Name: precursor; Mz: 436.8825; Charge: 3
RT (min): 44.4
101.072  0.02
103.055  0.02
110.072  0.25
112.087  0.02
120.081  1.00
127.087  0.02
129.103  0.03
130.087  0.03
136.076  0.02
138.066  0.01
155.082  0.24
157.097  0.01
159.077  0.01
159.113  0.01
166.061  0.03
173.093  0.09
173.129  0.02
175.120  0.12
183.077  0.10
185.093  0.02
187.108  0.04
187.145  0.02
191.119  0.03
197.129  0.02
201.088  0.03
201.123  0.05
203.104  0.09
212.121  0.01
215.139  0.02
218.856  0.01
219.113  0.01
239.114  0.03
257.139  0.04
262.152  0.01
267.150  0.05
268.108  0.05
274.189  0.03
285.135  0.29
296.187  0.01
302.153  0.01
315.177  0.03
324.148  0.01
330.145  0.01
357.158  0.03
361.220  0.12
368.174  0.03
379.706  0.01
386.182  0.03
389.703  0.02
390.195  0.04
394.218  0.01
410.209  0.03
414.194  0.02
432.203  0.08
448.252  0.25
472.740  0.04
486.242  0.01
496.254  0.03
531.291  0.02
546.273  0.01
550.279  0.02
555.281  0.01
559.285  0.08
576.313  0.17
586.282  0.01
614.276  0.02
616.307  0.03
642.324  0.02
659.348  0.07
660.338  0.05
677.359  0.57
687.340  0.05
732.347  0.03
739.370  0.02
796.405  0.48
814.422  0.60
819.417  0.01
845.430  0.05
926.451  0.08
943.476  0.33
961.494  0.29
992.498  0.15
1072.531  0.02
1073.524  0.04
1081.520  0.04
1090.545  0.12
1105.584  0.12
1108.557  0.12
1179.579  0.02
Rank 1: EAFFHTQSSVR (secure, 99%)
Mods: none
Molecular formula: C58H85N17O18
Calculated monoisotopic mass: 1307.6258 Da
Error: -0.1 ppm
Cleavages seen: 9 of 10
Protein: Nipped-B-like protein (NIPBL, Q6KC79)
Location: 2288-2298
Taxon: Homo sapiens
Precursor neutral mass: 1307.626 Da
Order not fixed by the main ion series: E1-A2
Peak labels:
101.07	imm(Q)
110.07	imm(H)
112.09	imm(R-NH3)
120.08	imm(F)
159.11	internal-SV-CO
173.09	a2
175.12	y1
183.08	b2-H2O
187.11	internal-SV
191.12	internal-AF-CO
201.09	b2
219.11	internal-AF
239.11	internal-HT
257.14	internal-FH-CO
274.19	y2
285.14	internal-FH
330.15	b3-H2O
361.22	y3
368.17	internal-FHT-H2O
386.18	internal-FHT
432.20	internal-FFH
448.25	y4
472.74	y8-NH3^2
546.27	y9-NH3^2
559.29	y5-NH3
576.31	y5
614.28	b5-H2O
659.35	y6-H2O
660.34	y6-NH3
677.36	y6
796.41	y7-H2O
814.42	y7
943.48	y8-H2O
961.49	y8
1090.55	y9-H2O
1108.56	y9

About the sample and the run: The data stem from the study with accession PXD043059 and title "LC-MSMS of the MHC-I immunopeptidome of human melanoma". Sampled organism(s): Homo sapiens. Experimental condition: extract: MHC class I immunoprecipitated peptides. Was there a digestion step? No, the peptides were measured without protease treatment. Analysis was carried out on orbitrap.